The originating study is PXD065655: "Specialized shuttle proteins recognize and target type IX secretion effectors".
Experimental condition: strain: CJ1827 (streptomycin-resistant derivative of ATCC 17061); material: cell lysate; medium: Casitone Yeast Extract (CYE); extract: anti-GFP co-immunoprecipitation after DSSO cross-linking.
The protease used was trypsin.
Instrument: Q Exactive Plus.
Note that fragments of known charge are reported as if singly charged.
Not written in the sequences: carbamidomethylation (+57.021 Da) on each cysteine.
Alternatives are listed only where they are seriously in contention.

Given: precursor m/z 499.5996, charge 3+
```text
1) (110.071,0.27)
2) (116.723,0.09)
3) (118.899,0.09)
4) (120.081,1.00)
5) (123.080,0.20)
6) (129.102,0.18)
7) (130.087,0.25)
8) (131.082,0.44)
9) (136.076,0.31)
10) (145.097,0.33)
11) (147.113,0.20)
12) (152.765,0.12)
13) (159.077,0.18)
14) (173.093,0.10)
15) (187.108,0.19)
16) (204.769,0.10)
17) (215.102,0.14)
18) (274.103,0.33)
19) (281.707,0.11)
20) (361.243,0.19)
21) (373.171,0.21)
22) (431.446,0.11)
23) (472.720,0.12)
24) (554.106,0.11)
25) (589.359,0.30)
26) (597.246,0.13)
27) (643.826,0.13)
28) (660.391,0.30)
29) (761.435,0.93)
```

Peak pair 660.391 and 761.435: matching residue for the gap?
Gap of 101.044 observed, consistent with residue mass 101.048 for threonine (T).

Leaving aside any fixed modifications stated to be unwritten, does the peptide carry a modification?
Negative.

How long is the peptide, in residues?
The peptide has 14 residues.

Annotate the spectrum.
y1-H2O 129.10
y1-NH3 130.09
a2 131.08
imm Y 136.08
internal TA-CO 145.10
y1 147.11
b2 159.08
internal TA 173.09
internal DV-CO 187.11
internal DV 215.10
b3 274.10
y3 361.24
b4 373.17
y5 589.36
y6 660.39
y7 761.44

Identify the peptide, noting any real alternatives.
SADVYTVTADLTIK
ID confidence: 0.99
Alternative assignments: none

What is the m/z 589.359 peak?
The peak at m/z 589.359 comes from y5, that is, the last 5 residues (DLTIK), charge 1+.

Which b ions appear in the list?
b2, b3 and b4.